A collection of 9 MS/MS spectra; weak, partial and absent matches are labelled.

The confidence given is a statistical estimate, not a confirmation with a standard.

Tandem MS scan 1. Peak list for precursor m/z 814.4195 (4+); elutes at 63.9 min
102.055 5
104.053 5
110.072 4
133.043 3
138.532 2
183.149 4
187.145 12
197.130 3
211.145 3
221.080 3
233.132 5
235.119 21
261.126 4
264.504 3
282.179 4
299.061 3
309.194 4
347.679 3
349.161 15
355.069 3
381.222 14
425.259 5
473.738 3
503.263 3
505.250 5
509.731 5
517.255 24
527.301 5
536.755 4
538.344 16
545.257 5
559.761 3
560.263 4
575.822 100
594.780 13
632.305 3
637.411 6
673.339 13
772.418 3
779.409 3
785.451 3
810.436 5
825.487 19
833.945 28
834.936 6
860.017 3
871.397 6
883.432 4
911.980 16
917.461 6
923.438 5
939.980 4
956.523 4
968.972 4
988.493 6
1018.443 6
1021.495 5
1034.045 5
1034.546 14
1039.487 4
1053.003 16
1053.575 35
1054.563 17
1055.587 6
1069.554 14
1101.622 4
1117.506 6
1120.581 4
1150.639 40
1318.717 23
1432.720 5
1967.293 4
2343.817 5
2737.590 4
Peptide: EMLKEEQ(deam)EVAMLGVPHNPAPPMSTVIHIR
Estimated confidence: strong
Annotated peaks: y3 425.259, y4 538.344, y5 637.411, y7 825.487, y8 956.523, y9 1053.575, y9++ 527.301, y10 1150.639, y10++ 575.822, y12 1318.717, y15++ 833.945, y17++ 911.980, y19++ 1034.045, y20++ 1069.554, b8 1018.443, b8++ 509.731, b9 1117.506, b10++ 594.780, b17++ 968.972, b19++ 1053.003, y26-NH3++ 1432.720, b7-H2O 871.397, a1 102.055, internal VP 197.130, internal PH 235.119, internal PHN 349.161, immonium M 104.053, immonium H 110.072

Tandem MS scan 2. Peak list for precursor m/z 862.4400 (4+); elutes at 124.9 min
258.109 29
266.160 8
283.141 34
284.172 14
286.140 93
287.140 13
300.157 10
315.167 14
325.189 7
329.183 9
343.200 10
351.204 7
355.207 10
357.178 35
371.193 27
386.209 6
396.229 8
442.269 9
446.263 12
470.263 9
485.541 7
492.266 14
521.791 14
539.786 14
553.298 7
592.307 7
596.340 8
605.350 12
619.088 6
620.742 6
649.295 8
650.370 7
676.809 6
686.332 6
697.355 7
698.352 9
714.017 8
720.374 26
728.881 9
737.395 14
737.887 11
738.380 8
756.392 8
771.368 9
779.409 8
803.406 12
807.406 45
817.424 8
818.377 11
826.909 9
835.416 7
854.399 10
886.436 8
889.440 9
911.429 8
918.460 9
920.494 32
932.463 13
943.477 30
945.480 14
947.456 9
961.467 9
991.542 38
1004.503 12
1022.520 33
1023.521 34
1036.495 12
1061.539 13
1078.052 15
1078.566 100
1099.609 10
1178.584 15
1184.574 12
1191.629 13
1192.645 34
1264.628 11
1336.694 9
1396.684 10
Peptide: HGKKVADALTNAVAHVDDMPNALSALSDLHAHK
Estimated confidence: strong
Annotated peaks: y2 284.172, y3 355.207, y4 492.266, y5 605.350, y6 720.374, y7 807.406, y8 920.494, y9 991.542, y10 1078.566, y10++ 539.786, y11 1191.629, y14++ 737.395, y2-H2O 266.160, y10-NH3 1061.539, y14-NH3++ 728.881, internal ADA 258.109, internal PNA 283.141, internal VAD 286.140, internal DAL 300.157, internal LTN 329.183, internal ALSA 343.200, internal VADA 357.178, internal ADAL 371.193

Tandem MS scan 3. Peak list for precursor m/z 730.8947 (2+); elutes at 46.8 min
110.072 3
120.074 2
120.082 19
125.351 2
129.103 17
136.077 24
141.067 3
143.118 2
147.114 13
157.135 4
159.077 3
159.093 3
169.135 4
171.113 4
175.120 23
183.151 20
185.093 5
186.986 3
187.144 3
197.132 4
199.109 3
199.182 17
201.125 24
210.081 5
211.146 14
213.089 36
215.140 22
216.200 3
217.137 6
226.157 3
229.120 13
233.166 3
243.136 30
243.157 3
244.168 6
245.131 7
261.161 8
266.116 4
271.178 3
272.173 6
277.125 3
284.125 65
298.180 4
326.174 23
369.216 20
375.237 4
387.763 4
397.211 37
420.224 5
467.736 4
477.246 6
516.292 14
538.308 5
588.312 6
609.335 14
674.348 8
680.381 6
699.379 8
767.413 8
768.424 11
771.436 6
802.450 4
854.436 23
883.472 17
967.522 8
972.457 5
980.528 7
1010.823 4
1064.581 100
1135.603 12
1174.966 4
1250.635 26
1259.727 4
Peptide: IPDAPLSSAAYSIR
Estimated confidence: very strong
Annotated peaks: y1 175.120, y3 375.237, y4 538.308, y5 609.335, y6 680.381, y7 767.413, y8 854.436, y9 967.522, y10 1064.581, y11 1135.603, y12 1250.635, y13++ 674.348, b2 211.146, b3 326.174, b4 397.211, y2-NH3 271.178, a2 183.151, a3 298.180, a4 369.216, internal SA-H2O 141.067, internal SA 159.077, internal PD-CO 185.093, internal LS 201.125, internal PD 213.089, internal PDA 284.125, immonium Y 136.077

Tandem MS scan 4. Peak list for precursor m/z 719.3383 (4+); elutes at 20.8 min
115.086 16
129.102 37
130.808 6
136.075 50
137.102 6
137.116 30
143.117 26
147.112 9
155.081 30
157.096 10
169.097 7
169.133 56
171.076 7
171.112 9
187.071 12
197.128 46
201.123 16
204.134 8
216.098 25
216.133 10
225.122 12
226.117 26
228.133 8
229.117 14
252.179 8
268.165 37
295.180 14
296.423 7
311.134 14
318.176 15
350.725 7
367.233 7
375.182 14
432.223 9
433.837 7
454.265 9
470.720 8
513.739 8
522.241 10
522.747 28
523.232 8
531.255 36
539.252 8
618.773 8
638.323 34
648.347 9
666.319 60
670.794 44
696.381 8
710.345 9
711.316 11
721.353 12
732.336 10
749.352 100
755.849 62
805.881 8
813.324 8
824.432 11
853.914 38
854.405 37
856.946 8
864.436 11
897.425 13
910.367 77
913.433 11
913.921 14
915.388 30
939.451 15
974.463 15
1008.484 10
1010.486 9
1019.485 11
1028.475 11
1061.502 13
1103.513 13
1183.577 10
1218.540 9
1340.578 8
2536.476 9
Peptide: (ac)-QAQQMVQPQSPVAVSQSKPGC(cam)YDNGK
Estimated confidence: strong
Annotated peaks: y1 147.112, y2 204.134, y3 318.176, y7 813.324, y8 910.367, y12 1340.578, y12++ 670.794, y14++ 755.849, y16++ 853.914, y17++ 897.425, y21+++ 749.352, b1 171.076, y1-H2O 129.102, y11-NH3++ 618.773, b6-NH3 711.316, internal PVA 268.165, internal PVAV 367.233, internal PVAVS 454.265, immonium Y 136.075

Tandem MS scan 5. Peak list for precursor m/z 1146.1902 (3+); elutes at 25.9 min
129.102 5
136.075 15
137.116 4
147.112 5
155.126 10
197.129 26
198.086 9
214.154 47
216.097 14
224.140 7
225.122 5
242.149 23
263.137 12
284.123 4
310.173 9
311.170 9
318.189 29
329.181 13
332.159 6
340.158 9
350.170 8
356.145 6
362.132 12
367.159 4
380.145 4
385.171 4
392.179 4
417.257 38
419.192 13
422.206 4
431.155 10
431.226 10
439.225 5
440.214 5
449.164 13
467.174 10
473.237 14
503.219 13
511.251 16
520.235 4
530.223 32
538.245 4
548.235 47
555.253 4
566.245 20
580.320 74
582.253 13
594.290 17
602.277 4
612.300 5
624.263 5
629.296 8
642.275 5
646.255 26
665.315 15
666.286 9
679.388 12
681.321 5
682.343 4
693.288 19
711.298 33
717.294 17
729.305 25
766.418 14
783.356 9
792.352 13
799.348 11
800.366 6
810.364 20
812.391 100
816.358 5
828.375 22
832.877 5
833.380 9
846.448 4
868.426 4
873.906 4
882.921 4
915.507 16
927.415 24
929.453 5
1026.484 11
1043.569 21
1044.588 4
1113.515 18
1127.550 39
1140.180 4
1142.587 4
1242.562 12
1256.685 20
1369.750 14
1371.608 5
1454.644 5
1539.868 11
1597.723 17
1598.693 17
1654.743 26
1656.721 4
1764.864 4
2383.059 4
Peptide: QLSQATAAATNHTTDNGVGPEEESVDPNQYYK selected as M+1
Estimated confidence: moderate
Close rivals: QLSQATAAATNHTTDN(deam)GVGPEEESVDPNQYYK (very weak)
Annotated peaks for the first candidate: y1 147.112, y2 310.173, y3 473.237, y6 812.391, y7 927.415, y8 1026.484, y9 1113.515, y10 1242.562, y11 1371.608, y13++ 799.348, y27++ 1454.644, b2 242.149, b3 329.181, y1-H2O 129.102, b2-H2O 224.140, b2-NH3 225.122, b3-H2O 311.170, b4-H2O 439.225, b4-NH3 440.214, b5-NH3 511.251, b6-NH3 612.300, b7-H2O 682.343, b17-H2O++ 832.877, b17-NH3++ 833.380, a2 214.154, parent-NH3+++ 1140.180, internal GPE 284.123, internal HTT 340.158, internal PEE 356.145, internal PNQY 503.219, internal PNQYY 666.286, immonium Y 136.075

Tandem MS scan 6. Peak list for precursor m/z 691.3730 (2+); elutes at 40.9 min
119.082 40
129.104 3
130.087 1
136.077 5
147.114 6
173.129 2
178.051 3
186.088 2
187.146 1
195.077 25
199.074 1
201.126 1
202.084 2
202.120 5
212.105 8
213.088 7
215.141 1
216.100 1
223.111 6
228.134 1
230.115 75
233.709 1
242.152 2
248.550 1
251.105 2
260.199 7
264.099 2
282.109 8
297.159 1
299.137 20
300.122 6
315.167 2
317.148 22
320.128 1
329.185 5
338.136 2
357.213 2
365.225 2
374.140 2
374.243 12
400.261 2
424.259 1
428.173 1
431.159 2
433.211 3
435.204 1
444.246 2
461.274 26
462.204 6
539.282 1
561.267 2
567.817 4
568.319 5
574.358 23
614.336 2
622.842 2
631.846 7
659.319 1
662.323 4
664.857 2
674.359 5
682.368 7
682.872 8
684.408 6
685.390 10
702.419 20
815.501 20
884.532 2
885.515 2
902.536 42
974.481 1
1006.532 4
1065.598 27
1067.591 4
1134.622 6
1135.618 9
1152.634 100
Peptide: TQSYSLQLSNLK
Estimated confidence: very strong
Annotated peaks: y1 147.114, y2 260.199, y3 374.243, y4 461.274, y5 574.358, y6 702.419, y7 815.501, y8 902.536, y9 1065.598, y10 1152.634, b2 230.115, b3 317.148, y1-H2O 129.104, y1-NH3 130.087, y3-NH3 357.213, y4-NH3 444.246, y6-H2O 684.408, y6-NH3 685.390, y8-H2O 884.532, y8-NH3 885.515, y10-H2O 1134.622, y10-NH3 1135.618, y10-H2O++ 567.817, y11-H2O++ 631.846, b2-H2O 212.105, b2-NH3 213.088, b3-H2O 299.137, b3-NH3 300.122, b4-H2O 462.204, b6-H2O 662.323, a2 202.120, parent-H2O++ 682.368, internal SL-CO 173.129, internal SL 201.126, internal SN 202.084, internal QS 216.100, internal SY-CO 223.111, internal NL 228.134, internal LQ 242.152, internal SY 251.105, internal LSN-H2O 297.159, internal LSN 315.167, internal SYS-H2O 320.128, internal SLQ 329.185, internal SYS 338.136, immonium Y 136.077, y10-H2O++ M+1 568.319, parent-H2O++ M+1 682.872

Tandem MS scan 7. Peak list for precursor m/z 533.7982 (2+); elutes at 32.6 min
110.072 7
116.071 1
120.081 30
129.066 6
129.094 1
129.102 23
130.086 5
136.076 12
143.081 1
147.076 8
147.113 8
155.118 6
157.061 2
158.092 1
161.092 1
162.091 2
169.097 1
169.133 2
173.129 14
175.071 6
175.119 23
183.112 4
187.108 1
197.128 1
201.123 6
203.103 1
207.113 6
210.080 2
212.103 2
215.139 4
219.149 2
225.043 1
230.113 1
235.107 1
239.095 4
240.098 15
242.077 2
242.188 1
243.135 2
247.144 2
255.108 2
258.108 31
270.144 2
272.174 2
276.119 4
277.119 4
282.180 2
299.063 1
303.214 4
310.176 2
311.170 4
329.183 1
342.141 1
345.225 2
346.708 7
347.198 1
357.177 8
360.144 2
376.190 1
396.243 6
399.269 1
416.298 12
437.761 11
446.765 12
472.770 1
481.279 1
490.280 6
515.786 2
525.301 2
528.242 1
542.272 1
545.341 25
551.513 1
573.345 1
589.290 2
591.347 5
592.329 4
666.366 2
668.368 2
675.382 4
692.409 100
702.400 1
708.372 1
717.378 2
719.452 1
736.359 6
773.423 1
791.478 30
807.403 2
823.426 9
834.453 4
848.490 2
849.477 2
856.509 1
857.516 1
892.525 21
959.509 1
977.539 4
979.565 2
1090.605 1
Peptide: SSTVFELKR
Estimated confidence: very strong
Annotated peaks: y1 175.119, y2 303.214, y3 416.298, y4 545.341, y5 692.409, y5++ 346.708, y6 791.478, y6++ 396.243, y7 892.525, y7++ 446.765, y8 979.565, y8++ 490.280, b2 175.071, b3 276.119, y1-NH3 158.092, y3-NH3 399.269, y5-NH3 675.382, y7-H2O++ 437.761, y8-H2O++ 481.279, b2-H2O 157.061, b3-H2O 258.108, b4-H2O 357.177, a2 147.076, internal TV-CO 173.129, internal TV-H2O 183.112, internal TV 201.123, internal EL-CO 215.139, internal VF-CO 219.149, internal LK 242.188, internal EL 243.135, internal VF 247.144, internal FE 277.119, immonium F 120.081

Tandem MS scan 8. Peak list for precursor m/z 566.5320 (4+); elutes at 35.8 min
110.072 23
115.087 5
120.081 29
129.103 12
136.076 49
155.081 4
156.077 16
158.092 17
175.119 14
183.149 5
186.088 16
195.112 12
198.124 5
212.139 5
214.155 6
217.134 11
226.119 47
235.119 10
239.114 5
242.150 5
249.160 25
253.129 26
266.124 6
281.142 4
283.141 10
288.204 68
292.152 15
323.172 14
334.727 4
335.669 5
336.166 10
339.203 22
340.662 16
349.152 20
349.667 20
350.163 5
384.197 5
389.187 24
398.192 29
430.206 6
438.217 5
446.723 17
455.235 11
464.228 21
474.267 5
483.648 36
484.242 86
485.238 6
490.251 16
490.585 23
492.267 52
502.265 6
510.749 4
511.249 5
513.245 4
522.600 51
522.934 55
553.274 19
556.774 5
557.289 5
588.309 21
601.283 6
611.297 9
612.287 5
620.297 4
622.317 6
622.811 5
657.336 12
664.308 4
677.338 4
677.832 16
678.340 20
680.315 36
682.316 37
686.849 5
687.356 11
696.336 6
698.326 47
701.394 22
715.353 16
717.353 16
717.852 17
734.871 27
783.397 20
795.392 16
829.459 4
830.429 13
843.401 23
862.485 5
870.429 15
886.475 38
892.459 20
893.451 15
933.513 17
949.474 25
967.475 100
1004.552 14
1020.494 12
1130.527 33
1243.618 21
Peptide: PTHQFSPPQIYPSNRPYPH
Estimated confidence: very strong
Annotated peaks: y1 156.077, y2 253.129, y4 513.245, y6 783.397, y7 870.429, y8 967.475, y8++ 484.242, y9 1130.527, y10 1243.618, y10++ 622.317, y12++ 734.871, y12+++ 490.251, y13+++ 522.600, b3 336.166, b4 464.228, b5 611.297, b6 698.326, b6++ 349.667, b7 795.392, b7++ 398.192, b8++ 446.723, b9 1020.494, b9++ 510.749, y2-H2O 235.119, y8-H2O 949.474, y9-H2O++ 556.774, y11-H2O++ 677.338, y11-NH3++ 677.832, b6-H2O 680.315, b6-H2O++ 340.662, b7-H2O++ 389.187, internal PP 195.112, internal PQ-CO 198.124, internal QI-CO 214.155, internal PQ 226.119, internal TH 239.114, internal QI 242.150, internal HQ 266.124, internal PPQ 323.172, internal PQI 339.203, internal PSNR 455.235, internal PQIY 502.265, internal PSNRPY 715.353, immonium H 110.072, immonium F 120.081, immonium Y 136.076, y12+++ M+1 490.585, b9++ M+1 511.249, y13+++ M+1 522.934

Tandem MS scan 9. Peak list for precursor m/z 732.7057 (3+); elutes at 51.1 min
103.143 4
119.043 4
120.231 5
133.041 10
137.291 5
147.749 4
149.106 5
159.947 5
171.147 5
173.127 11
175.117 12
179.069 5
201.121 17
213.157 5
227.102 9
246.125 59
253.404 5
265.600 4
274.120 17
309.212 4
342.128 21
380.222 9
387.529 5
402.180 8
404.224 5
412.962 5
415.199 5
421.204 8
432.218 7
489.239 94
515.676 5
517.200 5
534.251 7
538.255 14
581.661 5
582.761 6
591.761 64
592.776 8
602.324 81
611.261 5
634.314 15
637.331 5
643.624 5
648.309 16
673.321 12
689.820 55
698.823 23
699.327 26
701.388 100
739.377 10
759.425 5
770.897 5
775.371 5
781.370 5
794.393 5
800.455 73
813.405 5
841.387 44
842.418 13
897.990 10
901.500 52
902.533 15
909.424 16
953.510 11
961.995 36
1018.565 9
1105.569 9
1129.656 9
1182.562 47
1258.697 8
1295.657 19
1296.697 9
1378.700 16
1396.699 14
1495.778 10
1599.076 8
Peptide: C(cam)LQDRPAPEDLTVVLGQER
Estimated confidence: very strong
Annotated peaks: y1 175.117, y3 432.218, y4 489.239, y5 602.324, y6 701.388, y7 800.455, y8 901.500, y17++ 961.995, b2 274.120, b3 402.180, b4 517.200, b5 673.321, b7 841.387, b7++ 421.204, b9++ 534.251, b10++ 591.761, b11++ 648.309, b12++ 698.823, y3-NH3 415.199, b10-H2O++ 582.761, b12-H2O++ 689.820, a1 133.041, a2 246.125, internal TV-CO 173.127, internal TV 201.121, internal VL 213.157, internal PE 227.102, internal PED 342.128, b12++ M+1 699.327

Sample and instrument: Sample source (organism): Homo sapiens. Method used for fragmentation: HCD.